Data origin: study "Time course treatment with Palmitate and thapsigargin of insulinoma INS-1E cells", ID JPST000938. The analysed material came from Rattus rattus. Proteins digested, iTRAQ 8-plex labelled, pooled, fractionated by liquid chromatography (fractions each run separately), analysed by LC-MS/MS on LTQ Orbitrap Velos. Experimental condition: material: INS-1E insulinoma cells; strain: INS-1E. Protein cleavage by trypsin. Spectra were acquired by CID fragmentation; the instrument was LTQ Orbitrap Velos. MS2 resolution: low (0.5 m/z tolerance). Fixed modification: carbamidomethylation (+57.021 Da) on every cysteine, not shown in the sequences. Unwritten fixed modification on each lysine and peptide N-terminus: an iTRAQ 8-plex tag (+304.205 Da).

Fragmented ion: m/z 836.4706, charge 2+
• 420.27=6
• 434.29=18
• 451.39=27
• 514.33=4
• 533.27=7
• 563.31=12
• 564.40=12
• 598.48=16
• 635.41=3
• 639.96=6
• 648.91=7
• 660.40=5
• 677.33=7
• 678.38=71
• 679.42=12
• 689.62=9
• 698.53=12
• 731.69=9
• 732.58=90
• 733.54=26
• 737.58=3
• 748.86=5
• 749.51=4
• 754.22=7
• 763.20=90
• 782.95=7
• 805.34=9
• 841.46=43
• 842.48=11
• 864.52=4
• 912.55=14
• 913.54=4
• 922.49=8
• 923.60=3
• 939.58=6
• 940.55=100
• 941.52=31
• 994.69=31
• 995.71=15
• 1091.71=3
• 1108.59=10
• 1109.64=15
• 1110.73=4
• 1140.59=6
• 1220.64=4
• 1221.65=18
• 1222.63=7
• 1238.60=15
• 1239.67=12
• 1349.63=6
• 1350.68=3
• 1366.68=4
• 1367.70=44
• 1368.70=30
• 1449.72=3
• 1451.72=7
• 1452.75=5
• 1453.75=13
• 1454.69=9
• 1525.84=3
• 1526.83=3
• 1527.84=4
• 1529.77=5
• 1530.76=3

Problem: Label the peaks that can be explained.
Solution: 451.39 y1 +K, 564.40 y2 +L, 635.41 y3 +A, 732.58 y4 +P, 994.69 y6 +YV, 1109.64 y7 +D, 1238.60 y8 +E, 434.29 b1 +E, 563.31 b2 +E, 678.38 b3 +D, 841.46 b4 +Y, 940.55 b5 +V, 1108.59 b7 +PA, 1221.65 b8 +L, 1091.71 y7-H2O, 1220.64 y8-H2O, 660.40 b3-H2O, 922.49 b5-H2O, 912.55 a5, 679.42 b3 isotope, 733.54 y4 isotope, 842.48 b4 isotope, 923.60 b5-H2O isotope, 941.52 b5 isotope, 995.71 y6 isotope, 1110.73 y7 isotope, 1222.63 b8 isotope, 1239.67 y8 isotope

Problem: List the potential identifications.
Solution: EEDYVPALK 99%

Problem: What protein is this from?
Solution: SKI3 subunit of superkiller complex (Skic3, D3ZL50, Rattus norvegicus), residues 662 to 670 (other genes whose proteins hold it: 1).